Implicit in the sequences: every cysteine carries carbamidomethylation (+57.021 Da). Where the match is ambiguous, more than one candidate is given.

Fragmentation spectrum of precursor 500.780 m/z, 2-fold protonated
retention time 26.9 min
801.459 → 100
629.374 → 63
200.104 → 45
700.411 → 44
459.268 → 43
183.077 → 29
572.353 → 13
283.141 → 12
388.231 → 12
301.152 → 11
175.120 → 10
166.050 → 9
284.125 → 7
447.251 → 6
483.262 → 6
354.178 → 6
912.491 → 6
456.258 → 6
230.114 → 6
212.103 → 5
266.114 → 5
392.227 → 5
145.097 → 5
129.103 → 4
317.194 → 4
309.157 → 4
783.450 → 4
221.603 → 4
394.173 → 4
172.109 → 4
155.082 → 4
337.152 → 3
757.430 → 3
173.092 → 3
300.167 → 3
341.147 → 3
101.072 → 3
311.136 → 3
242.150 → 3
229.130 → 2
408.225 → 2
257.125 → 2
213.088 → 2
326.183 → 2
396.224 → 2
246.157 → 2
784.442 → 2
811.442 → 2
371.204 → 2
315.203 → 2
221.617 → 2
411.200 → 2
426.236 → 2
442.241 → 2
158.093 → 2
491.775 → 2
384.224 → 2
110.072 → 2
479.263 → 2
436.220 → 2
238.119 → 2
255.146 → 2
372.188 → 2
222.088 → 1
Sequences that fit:
  AQTAGIAAAAR - confident
Modifications: none; Calculated mass: 999.5461 Da; Protein: Small ribosomal subunit protein uS11m (MRPS11, P82912); Residues: 128-138; Taxon: Homo sapiens; Order taken from the database: A1-Q2
Peaks accounted for:
801.46,y9
629.37,y7
200.10,b2
700.41,y8
459.27,y5
183.08,b2-NH3
572.35,y6
283.14,b3-H2O
388.23,y4
301.15,b3
175.12,y1
284.13,b3-NH3
354.18,b4-H2O
912.49,y10-NH3
456.26,y10-H2O++
230.11,internal QT
212.10,internal QT-H2O
392.23,y9-H2O++
145.10,internal TA-CO
317.19,y3
783.45,y9-H2O
172.11,a2
155.08,internal TA-H2O
173.09,internal TA
300.17,y3-NH3
101.07,imm(Q)
242.15,internal AGI
229.13,y2-NH3
246.16,y2
371.20,y4-NH3
411.20,b5-H2O
442.24,y5-NH3
158.09,y1-NH3
491.78,precursor-H2O++
372.19,b4

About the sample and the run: Biological source: Homo sapiens. Conditions of this sample: material: bladder tissue; method: LC-MS/MS, Q Exactive HF. Fragmented using HCD.